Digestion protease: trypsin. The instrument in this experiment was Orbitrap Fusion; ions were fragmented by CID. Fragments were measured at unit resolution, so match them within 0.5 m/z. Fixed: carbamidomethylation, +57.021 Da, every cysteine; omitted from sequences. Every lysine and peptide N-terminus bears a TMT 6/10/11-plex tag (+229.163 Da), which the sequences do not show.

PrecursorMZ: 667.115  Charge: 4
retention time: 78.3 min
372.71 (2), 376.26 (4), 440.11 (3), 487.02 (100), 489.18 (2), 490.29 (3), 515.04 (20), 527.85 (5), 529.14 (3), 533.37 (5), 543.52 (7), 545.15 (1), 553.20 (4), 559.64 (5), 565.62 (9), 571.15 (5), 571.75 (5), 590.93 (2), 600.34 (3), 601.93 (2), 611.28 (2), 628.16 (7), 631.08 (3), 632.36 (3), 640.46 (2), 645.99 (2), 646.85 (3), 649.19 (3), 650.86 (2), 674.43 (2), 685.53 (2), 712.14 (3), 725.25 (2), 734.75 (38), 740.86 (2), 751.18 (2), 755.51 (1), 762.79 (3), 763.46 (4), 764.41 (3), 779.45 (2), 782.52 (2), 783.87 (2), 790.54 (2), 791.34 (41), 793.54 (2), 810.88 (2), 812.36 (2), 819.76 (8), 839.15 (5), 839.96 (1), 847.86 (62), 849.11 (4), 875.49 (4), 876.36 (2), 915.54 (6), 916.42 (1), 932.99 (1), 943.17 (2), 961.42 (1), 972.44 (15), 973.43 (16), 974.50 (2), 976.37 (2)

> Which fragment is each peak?
mz,ion
533.37,y4
875.49,y7
972.44,y8
487.02,y8++
819.76,y14++
915.54,b7
515.04,b8++
734.75,b12++
791.34,b13++
847.86,b14++
876.36,y7 13C
916.42,b7 13C

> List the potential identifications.
ADTNLGNILLNVLIPPNMPCTR
Confidence in the match: 99%
Other possibilities: n/a